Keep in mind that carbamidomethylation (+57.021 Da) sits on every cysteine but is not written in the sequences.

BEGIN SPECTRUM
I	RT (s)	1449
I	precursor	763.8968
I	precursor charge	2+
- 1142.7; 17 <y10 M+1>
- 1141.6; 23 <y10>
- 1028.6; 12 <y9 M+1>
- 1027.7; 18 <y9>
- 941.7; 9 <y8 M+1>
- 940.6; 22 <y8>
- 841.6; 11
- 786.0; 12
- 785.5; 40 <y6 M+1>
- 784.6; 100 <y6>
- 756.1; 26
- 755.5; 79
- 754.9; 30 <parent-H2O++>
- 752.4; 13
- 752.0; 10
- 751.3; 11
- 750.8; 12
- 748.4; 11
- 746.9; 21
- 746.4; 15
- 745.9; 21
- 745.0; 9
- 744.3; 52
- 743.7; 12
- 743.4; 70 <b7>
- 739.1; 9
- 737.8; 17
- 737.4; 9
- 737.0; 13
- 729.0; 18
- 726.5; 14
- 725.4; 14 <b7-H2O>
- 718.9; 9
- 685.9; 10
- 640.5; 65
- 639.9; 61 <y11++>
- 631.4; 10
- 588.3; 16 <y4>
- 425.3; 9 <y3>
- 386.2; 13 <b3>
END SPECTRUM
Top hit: TFHNSGVPVYLHR
Estimated probability: 0.99
Precursor mass error: +0.0 ppm
Matched intensity: 48%
Cleavages seen: 7 of 12
Protein's organism: Homo sapiens
Observed mass: 1525.779 Da
Cleavage: one end was not made by the enzyme

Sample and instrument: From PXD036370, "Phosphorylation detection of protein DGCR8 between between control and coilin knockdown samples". The sample was taken from Homo sapiens. SDS-PAGE band of DGCR8 excised, reduced with DTT, alkylated with iodoacetamide, in-gel trypsin digested; nanoLC C18 90 min gradient; Orbitrap Fusion positive mode DDA, Orbitrap MS1, ion trap CID MS/MS. Proteolysis was carried out with trypsin. Precursors were fragmented using CID; instrument: Orbitrap Fusion. Fragments were measured at unit resolution, so match them within 0.5 m/z.